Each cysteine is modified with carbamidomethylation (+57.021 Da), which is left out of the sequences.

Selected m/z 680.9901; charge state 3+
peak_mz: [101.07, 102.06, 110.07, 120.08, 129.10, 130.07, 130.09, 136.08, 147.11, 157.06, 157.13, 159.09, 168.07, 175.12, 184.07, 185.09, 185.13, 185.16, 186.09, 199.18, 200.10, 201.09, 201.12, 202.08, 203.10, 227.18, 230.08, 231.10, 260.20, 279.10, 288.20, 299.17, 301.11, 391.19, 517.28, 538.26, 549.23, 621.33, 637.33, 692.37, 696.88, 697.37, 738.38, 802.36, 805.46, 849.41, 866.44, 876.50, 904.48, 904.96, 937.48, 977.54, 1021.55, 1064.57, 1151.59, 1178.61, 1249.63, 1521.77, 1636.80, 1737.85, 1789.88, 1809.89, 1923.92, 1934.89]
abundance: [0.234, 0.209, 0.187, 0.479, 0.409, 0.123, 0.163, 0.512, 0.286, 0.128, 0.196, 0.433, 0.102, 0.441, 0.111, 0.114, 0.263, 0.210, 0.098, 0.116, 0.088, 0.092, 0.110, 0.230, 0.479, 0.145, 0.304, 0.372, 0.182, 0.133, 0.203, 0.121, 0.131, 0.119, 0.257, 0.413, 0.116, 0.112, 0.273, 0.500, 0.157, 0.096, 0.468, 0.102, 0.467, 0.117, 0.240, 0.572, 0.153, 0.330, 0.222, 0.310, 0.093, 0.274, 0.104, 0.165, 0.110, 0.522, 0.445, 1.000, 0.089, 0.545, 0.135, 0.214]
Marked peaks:
mz,ion
175.12,y1 +R
391.19,y3 +SE
538.26,y4 +F
637.33,y5 +V
738.38,y6 +T
866.44,y7 +Q
937.48,y8 +A
279.10,b2 +YD
549.23,b5 +AQA
849.41,y7-17
186.09,int GGA
299.17,int AIGG
101.07,imm(Q)
102.06,imm(E)
120.08,imm(F)
136.08,imm(Y)
Call: YDAQAIGGGAEAAQTVFSER
Confidence: fairly high
Molecular formula: C87H133N25O32; Calculated monoisotopic mass: 2039.9548 Da; Mass error: -3.1 ppm; Share of listed intensity explained: 26%; Bonds covered: 9 of 19; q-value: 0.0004; From protein: Proteasome subunit alpha type-5 (Q9XZG5)

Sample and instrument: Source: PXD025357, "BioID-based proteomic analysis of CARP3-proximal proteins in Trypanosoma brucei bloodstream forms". This one is from Trypanosoma brucei. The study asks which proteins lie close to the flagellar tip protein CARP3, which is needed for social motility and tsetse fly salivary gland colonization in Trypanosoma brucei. Conditions of this sample: material: cells; time: bloodstream form. The protein sample was treated with trypsin for digestion. Spectra from Q Exactive. Charge deconvolution was applied to those fragments whose charge was readable.